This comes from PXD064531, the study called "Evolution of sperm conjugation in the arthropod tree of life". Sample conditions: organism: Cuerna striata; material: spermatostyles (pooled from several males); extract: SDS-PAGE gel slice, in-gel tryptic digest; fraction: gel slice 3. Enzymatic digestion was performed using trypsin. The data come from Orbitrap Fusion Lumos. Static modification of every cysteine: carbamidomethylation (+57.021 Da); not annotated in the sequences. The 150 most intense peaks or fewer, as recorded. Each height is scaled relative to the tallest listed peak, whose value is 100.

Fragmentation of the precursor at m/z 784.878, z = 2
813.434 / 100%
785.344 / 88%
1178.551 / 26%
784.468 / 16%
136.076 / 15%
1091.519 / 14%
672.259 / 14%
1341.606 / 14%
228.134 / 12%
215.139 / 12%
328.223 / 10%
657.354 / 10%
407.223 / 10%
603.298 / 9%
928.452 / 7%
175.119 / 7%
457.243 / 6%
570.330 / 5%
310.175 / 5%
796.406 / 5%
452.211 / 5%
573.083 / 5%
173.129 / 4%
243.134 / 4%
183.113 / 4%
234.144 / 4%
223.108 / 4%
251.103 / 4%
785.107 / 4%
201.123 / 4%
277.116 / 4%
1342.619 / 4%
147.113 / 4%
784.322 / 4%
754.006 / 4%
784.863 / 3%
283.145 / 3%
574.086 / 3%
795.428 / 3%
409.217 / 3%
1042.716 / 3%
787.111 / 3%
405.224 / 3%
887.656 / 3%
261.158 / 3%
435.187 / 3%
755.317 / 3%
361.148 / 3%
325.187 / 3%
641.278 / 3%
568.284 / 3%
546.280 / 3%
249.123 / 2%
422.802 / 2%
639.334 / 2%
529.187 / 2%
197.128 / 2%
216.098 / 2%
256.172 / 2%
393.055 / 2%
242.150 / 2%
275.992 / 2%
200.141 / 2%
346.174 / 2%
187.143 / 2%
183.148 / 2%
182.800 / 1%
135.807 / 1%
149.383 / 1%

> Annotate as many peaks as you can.
136.076 -> imm. Y; 175.119 -> y1; 200.141 -> a3; 223.108 -> internal-YS-CO; 228.134 -> b3; 251.103 -> internal-YS; 405.224 -> internal-PIGH; 407.223 -> y7++; 409.217 -> y3; 529.187 -> internal-YSYD; 546.280 -> y4; 568.284 -> internal-PIGHY; 603.298 -> y5; 796.406 -> y7-NH3; 813.434 -> y7; 928.452 -> y8; 1091.519 -> y9; 1178.551 -> y10; 1341.606 -> y11; 1342.619 -> y11 isotope

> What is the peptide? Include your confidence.
GAVYSYDPIGHYAR
How sure: 0.99

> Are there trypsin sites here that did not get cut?
Zero.

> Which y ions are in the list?
y1, y3, y4, y5, y7, y8, y9, y10 and y11.